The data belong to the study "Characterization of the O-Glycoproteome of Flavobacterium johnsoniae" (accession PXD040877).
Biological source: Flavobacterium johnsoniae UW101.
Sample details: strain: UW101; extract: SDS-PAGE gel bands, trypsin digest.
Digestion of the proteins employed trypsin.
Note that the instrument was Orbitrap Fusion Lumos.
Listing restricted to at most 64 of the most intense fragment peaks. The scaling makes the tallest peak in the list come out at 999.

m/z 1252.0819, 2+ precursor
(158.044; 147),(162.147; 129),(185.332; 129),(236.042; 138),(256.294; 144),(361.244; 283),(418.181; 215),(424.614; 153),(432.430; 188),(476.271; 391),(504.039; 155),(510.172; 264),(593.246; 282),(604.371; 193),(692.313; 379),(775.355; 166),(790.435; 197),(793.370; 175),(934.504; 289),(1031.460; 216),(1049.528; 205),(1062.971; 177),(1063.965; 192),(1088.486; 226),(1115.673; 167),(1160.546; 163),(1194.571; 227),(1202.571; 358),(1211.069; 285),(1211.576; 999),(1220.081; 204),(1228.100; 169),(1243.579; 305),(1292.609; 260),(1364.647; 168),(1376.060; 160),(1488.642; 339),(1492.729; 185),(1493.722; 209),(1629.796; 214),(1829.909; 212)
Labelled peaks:
| m/z | ion |
|---|---|
| 361.244 | y3 |
| 476.271 | y4 |
| 510.172 | b5-NH3 |
| 604.371 | y5 |
| 790.435 | y6 |
| 934.504 | y8 |
| 1049.528 | y9 |
| 1062.971 | b19-H2O²⁺ |
| 1160.546 | y10-H2O |
| 1211.576 | b11 |
| 1243.579 | precursor-NH3²⁺ |
| 1292.609 | y11 |
| 1492.729 | y13 |
| 1493.722 | y13 iso1 |
| 1629.796 | y14 |
| 1829.909 | y16 |
Best match: QM[Oxidation]GGHFVTHSLNEDGSWKDLTK
Certainty: 90%
Theoretical neutral mass: 2502.1598 Da
Matched intensity: 47%
Bond coverage: 10 of 21
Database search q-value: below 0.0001
Observed mass: 2502.149 Da